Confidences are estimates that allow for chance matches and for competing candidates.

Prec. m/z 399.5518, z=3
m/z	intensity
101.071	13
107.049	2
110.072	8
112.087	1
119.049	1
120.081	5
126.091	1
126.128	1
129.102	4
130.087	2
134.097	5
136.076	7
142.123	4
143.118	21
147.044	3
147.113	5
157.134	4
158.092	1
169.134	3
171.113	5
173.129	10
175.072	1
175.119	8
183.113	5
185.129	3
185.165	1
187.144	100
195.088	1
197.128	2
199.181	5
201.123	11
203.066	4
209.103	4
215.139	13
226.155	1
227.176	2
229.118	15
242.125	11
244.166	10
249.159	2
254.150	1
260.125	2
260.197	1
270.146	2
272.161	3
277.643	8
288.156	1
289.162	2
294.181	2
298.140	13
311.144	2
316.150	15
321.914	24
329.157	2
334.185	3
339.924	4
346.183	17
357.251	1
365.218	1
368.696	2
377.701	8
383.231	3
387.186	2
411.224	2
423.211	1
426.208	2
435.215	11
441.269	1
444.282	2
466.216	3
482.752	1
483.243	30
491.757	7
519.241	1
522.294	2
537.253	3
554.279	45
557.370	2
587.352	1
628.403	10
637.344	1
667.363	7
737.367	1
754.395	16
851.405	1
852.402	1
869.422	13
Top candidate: TLLDSIAHGNR - near certain
Mods: none
Molecular formula: C50H85N17O17
Theoretical neutral mass: 1195.6309 Da
Error: +2.2 ppm
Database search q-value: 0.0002
From protein: Endogenous retrovirus group K member 5 Gag polyprotein (ERVK-5, Q9HDB9)
Fragment ions: H immonium at 110.072, R-NH3 immonium at 112.087, int(IA-CO) at 157.134, y1-NH3 at 158.092, int(SI-CO) at 173.129, int(DS-CO) at 175.072, y1 at 175.119, int(SI-H2O) at 183.113, int(IA) at 185.129, a2 at 187.144, int(HG) at 195.088, b2-H2O at 197.128, int(LL-CO) at 199.181, int(SI) at 201.123, int(DS) at 203.066, int(AH) at 209.103, b2 at 215.139, int(LL) at 227.176, int(LD) at 229.118, y4^2+ at 242.125, int(SIA-H2O) at 254.150, int(SIA) at 272.161, y5^2+ at 277.643, y2 at 289.162, int(LDS-H2O) at 298.140, int(LDS) at 316.150, y3-NH3 at 329.157, y6^2+ at 334.185, y3 at 346.183, y7-H2O^2+ at 368.696, y7^2+ at 377.701, int(DSIA) at 387.186, y8-H2O^2+ at 426.208, y8^2+ at 435.215, y4-NH3 at 466.216, y9-H2O^2+ at 482.752, y4 at 483.243, y9^2+ at 491.757, y5-NH3 at 537.253, y5 at 554.279, y6 at 667.363, y7-NH3 at 737.367, y7 at 754.395, y8-H2O at 851.405, y8-NH3 at 852.402, y8 at 869.422
Apparently also in the isolation window: AVAISLPK (2+, m/z 399.76): y1 at 147.113, b2 at 171.113, y2 at 244.166, y3 at 357.251, y4 at 444.282, y5 at 557.370, y6 at 628.403

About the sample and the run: The analysed material came from Homo sapiens. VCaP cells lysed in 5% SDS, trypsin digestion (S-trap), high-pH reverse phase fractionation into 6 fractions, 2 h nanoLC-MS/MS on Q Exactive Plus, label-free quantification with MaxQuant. Digested with trypsin. MS/MS on Q Exactive Plus, fragmentation by HCD.